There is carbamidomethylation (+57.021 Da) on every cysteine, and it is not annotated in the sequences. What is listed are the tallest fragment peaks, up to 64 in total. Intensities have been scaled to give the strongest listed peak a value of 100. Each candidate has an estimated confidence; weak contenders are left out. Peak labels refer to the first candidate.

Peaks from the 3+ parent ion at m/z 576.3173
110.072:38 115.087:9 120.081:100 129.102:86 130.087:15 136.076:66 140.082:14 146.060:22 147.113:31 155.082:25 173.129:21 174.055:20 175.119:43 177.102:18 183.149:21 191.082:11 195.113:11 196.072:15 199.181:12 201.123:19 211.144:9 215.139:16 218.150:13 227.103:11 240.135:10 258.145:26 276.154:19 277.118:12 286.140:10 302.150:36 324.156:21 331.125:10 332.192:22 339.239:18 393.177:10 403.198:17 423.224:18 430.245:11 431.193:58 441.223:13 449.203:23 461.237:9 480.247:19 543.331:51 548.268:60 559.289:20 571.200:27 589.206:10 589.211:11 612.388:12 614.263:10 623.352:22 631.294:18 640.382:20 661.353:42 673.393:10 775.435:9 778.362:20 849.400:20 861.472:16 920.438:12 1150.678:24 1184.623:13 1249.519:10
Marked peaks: 147.113 -> y1 | 218.150 -> y2 | 332.192 -> y3 | 461.237 -> y4 | 548.268 -> y5 | 661.353 -> y6 | 861.472 -> y8 | 1184.623 -> y11 | 430.245 -> b4 | 543.331 -> b5 | 640.382 -> b6 | 129.102 -> y1-18 | 130.087 -> y1-17 | 201.123 -> y2-17 | 623.352 -> b6-17 | 177.102 -> a2 | 612.388 -> a6 | 324.156 -> internal-PPE | 331.125 -> internal-SEN | 339.239 -> internal-KPI | 120.081 -> F immonium
Candidates:
- GFKPIPPESLISENAK (high, 99%)
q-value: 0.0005 | Neutral mass: 1725.930 Da | Residues whose order the peaks leave open: G1-P4, P7-E8, S9-L10

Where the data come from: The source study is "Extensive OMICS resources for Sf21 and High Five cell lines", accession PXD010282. Species in the dataset: Spodoptera frugiperda and Trichoplusia ni. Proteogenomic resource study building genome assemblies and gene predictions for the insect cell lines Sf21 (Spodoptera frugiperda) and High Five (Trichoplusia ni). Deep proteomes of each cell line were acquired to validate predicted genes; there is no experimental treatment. Sample details: strain: Sf21; material: cells; extract: tryptic peptides, high pH reversed-phase prefractionated; method: MaxQuant Andromeda peak list, HCD FTMS. Digestion enzyme: trypsin. Note that fragments of known charge are reported as if singly charged.